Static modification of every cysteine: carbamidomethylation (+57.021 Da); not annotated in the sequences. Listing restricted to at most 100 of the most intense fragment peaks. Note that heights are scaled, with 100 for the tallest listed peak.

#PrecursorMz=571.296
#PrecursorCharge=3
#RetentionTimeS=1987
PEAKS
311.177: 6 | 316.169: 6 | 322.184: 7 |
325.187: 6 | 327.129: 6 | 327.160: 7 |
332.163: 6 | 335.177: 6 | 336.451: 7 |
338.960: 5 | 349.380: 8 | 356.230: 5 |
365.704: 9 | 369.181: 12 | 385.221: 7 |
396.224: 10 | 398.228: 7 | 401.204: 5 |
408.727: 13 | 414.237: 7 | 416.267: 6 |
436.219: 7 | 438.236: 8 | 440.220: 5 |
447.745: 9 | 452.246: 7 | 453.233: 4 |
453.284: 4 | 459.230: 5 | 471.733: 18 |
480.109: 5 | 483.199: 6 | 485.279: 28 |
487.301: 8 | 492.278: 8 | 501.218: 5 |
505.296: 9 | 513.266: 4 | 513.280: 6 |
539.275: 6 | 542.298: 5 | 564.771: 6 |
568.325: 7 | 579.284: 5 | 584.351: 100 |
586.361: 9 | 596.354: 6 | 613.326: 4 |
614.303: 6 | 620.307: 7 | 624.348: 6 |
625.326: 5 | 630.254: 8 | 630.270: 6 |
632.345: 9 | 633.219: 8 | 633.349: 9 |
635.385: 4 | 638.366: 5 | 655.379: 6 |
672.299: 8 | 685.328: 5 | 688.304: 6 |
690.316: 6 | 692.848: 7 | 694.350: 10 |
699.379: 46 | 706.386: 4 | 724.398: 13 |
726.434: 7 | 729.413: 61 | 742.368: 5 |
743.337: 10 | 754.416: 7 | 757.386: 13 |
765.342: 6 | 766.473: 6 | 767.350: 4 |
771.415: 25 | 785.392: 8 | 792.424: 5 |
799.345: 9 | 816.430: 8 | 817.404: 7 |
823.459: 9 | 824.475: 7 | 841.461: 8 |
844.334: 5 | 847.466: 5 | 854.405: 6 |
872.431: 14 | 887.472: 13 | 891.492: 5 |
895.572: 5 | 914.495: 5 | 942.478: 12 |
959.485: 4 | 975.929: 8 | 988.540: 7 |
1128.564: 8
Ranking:
- LKGDEAWAAADPALAGR [0.99]
Chemical formula: C75H118N22O24 | Intensity explained: 27% | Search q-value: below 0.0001 | Protein: GumN superfamily protein (CCNA_00733, A0A0H3C5F2) | Residues: 108-124 | Protein's organism: Caulobacter vibrioides | Neutral mass: 1710.866 Da | Stretches of unproven order: L1-D4, E5-A6, W7-A8, L14-R17
Peak assignments:
mz,ion
584.351,y6
699.379,y7
471.733,b9(2+)
942.478,b9
396.224,b4-H2O
447.745,y10-H2O(2+)
841.461,y9
487.301,y5
414.237,b4
436.219,b8(2+)
416.267,y4
564.771,b11(2+)
854.405,b8-NH3
614.303,b6

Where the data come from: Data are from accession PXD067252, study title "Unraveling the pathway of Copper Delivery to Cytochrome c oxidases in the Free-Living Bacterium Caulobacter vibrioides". Taxon: Caulobacter vibrioides NA1000. The sample: strain: NA1000; material: whole cells. Enzymatic digestion was performed using trypsin. For these measurements the instrument was timsTOF Pro.